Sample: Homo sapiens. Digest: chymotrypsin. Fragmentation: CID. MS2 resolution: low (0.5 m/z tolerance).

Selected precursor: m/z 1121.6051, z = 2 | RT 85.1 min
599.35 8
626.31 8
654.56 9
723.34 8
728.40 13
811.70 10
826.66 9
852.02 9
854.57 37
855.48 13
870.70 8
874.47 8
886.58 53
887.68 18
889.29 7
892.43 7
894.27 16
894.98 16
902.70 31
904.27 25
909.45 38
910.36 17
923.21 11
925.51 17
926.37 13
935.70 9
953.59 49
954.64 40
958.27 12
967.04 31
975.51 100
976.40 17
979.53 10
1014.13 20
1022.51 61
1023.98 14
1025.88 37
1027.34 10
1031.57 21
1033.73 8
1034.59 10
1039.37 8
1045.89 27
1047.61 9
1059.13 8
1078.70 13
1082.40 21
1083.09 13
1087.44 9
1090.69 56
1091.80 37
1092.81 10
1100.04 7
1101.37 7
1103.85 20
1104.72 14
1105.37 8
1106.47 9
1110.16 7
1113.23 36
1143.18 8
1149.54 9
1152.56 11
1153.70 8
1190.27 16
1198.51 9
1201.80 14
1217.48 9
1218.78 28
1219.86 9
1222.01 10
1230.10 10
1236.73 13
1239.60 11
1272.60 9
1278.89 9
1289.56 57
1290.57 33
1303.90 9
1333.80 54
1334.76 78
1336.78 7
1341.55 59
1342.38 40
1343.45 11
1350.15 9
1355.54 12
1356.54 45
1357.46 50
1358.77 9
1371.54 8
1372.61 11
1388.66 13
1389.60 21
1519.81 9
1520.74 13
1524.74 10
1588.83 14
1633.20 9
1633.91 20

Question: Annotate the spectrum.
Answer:
723.34: y(6)
909.45: y(7) +W
1152.56: y(9) +QD
1289.56: y(10) +H
1388.66: y(11) +V
1588.83: y(13) +TV
654.56: b(6)
854.57: b(8) +TV
953.59: b(9) +V
1090.69: b(10) +H
1218.78: b(11) +Q
1333.80: b(12) +D
1519.81: b(13) +W
902.70: b(16)++ +LNG
892.43: y(7)-NH3
1272.60: y(10)-NH3
935.70: b(9)-H2O or y(16)-H2O++
855.48: b(8) 13C
910.36: y(7) 13C
1091.80: b(10) 13C
1153.70: y(9) 13C
1219.86: b(11) 13C
1290.57: y(10) 13C

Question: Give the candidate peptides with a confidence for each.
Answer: RVVSVLTVVHQDWLNGKEY (0.99)

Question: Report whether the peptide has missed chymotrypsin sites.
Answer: The missed-cleavage count is 3, with no cut after L6, W13 and L14.

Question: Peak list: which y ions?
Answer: y6, y7, y9, y10, y11 and y13.